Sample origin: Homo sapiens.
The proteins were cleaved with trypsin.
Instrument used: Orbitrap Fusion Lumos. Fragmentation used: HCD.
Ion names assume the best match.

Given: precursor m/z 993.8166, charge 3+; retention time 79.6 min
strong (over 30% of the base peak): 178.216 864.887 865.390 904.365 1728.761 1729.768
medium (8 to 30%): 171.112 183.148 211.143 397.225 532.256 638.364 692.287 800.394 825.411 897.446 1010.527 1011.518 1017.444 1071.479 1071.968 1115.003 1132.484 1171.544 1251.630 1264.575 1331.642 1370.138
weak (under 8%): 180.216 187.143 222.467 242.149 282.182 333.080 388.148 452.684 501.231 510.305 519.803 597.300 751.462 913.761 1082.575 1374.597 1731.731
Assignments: [(171.11, "b2"), (183.15, "internal PI-CO"), (211.14, "internal PI"), (242.15, "b3"), (282.18, "internal IAP"), (388.15, "internal SGEN"), (397.23, "internal PIW"), (452.68, "y8++"), (510.31, "internal PIWI"), (532.26, "y5"), (597.30, "internal PQEK(+114.04)"), (638.36, "b6"), (692.29, "y6"), (825.41, "internal PQEK(+114.04)DI"), (864.89, "y14++"), (865.39, "y14++ isotope"), (904.37, "y8"), (1017.44, "y9"), (1071.48, "y18++"), (1115.00, "y19++"), (1132.48, "y10"), (1171.54, "y20++"), (1264.58, "y21++"), (1374.60, "y11"), (1728.76, "y14"), (1729.77, "y14 isotope")]
Peptide candidates:
  GIAPIWISGENIPQEK(+114.04)DIPDC(+57.02)PC(+57.02)GAK (0.99)
Elemental formula: C129H203N35O42S2; Intensity explained: 74%; Backbone bonds with an ion: 13 of 25; Observed mass: 2978.428 Da